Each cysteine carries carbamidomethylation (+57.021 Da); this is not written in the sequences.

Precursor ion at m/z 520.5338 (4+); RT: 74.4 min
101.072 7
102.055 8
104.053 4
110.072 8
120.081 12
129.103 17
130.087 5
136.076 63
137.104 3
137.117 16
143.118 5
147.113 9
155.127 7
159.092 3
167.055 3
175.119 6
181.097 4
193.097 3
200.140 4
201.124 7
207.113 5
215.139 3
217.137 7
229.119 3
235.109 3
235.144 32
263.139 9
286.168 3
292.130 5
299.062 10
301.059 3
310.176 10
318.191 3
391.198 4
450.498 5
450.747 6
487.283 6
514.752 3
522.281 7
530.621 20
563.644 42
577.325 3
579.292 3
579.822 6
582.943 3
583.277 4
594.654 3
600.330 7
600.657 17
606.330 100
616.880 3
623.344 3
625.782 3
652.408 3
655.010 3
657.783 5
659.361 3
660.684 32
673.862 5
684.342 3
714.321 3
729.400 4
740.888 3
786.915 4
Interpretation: VYQVSRTSGGAGGLGSLRASR
Estimated probability: 90%
PTMs: none | Elemental formula: C86H147N31O29 | Intensity explained: 58% | Source protein: Desmin (DES, P17661) | Neutral mass: 2078.106 Da
Peak annotations:
606.330,y19^3
136.076,Imm-Y
563.644,y18^3
235.144,a2
660.684,y20^3
530.621,y17^3
263.139,b2
201.124,internal-SL
101.072,Imm-Q
487.283,y10^2
175.119,y1
579.822,y13^2
292.130,internal-YQ
673.862,y15^2
729.400,y7-NH3
391.198,b3
786.915,b17-H2O^2

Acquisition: Material from Homo sapiens was analysed. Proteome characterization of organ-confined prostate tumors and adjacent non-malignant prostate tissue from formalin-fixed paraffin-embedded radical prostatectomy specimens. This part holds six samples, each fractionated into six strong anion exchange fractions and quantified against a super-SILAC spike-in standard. Experimental condition: material: prostate tissue, FFPE radical prostatectomy; extract: whole cell protein extract, FASP digest; method: super-SILAC spike-in, SAX fractionation, Q Exactive. Digested with trypsin. Fragmentation was done with HCD.